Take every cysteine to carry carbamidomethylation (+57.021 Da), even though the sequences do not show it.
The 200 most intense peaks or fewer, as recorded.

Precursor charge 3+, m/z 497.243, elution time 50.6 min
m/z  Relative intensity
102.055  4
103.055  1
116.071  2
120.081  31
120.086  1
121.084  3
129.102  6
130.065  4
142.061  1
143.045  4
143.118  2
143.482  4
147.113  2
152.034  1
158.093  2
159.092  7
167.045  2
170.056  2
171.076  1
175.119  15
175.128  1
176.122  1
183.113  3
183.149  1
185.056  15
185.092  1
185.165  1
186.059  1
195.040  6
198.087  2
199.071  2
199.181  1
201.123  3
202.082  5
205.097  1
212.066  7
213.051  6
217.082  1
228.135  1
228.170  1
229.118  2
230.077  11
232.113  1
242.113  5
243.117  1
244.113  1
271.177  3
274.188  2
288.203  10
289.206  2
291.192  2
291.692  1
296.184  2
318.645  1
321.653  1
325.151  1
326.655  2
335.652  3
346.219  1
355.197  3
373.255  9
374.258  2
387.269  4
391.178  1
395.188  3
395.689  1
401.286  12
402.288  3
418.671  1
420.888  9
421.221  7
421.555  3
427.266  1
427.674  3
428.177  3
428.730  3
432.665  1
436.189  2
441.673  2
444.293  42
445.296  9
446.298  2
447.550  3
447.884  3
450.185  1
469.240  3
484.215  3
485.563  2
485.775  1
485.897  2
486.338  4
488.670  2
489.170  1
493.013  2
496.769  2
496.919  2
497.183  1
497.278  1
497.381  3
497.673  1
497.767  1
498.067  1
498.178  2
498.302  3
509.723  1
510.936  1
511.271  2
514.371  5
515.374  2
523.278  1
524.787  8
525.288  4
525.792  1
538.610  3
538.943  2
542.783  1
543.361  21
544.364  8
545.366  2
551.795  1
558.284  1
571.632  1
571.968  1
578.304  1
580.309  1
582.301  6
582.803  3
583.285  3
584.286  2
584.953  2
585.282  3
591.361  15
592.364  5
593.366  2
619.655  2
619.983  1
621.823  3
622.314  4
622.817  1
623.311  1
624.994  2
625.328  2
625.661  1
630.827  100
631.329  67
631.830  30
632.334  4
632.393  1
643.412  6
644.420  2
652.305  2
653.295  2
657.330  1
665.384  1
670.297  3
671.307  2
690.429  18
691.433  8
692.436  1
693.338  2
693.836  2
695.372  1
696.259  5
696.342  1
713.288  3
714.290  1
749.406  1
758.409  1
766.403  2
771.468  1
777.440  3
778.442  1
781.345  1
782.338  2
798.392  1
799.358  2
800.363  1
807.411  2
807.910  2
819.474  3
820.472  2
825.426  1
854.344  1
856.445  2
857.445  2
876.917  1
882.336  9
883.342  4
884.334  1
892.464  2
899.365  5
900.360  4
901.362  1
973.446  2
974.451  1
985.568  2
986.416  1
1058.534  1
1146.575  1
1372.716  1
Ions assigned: 175.119 -> y1, 288.203 -> y2, 387.269 -> y3, 444.293 -> y4, 591.361 -> y5, 296.184 -> y5^2+, 777.440 -> y6, 892.464 -> y7, 524.787 -> y8^2+, 582.301 -> y9^2+, 630.827 -> y10^2+, 420.888 -> y10^3+, 230.077 -> b2, 713.288 -> b6, 899.365 -> b7, 450.185 -> b7^2+, 158.093 -> y1-NH3, 271.177 -> y2-NH3, 427.266 -> y4-NH3, 1146.575 -> y9-NH3, 621.823 -> y10-H2O^2+, 622.314 -> y10-NH3^2+, 212.066 -> b2-H2O, 213.051 -> b2-NH3, 696.259 -> b6-NH3, 882.336 -> b7-NH3, 441.673 -> b7-NH3^2+, 202.082 -> a2, 205.097 -> internal-FG, 391.178 -> internal-WFG, 484.215 -> internal-PDRD, 670.297 -> internal-PDRDW, 120.081 -> F immonium, 159.092 -> W immonium, 121.084 -> F immonium M+1, 176.122 -> y1 M+1, 289.206 -> y2 M+1, 421.221 -> y10^3+ M+1, 421.555 -> y10^3+ M+2, 445.296 -> y4 M+1, 446.298 -> y4 M+2, 525.288 -> y8^2+ M+1, 525.792 -> y8^2+ M+2, 582.803 -> y9^2+ M+1, 592.364 -> y5 M+1, 593.366 -> y5 M+2, 622.817 -> y10-NH3^2+ M+1, 631.329 -> y10^2+ M+1, 631.830 -> y10^2+ M+2, 632.334 -> y10^2+ M+3, 714.290 -> b6 M+1, 778.442 -> y6 M+1, 883.342 -> b7-NH3 M+1, 900.360 -> b7 M+1, 901.362 -> b7 M+2
Match: DNPDRDWFGVIR, probability 99%
Modifications: none | Chemical formula: C66H96N20O20 | Monoisotopic mass: 1488.7110 Da | Explained intensity: 58% | Bond coverage: 10 of 11 | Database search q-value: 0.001 | Source protein: Condensin complex subunit 1 (dpy-28, Q9U2M1) | Location: 942-953 | Order taken from the database: D1-N2

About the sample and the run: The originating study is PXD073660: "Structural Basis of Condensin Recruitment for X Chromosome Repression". Sample origin: Caenorhabditis elegans. Sample conditions: treatment: BS3 cross-linking; dose: 0.5 mM BS3; extract: in-gel trypsin digest of cross-linked bands. Protein cleavage by trypsin. MS/MS acquired on Orbitrap Ascend.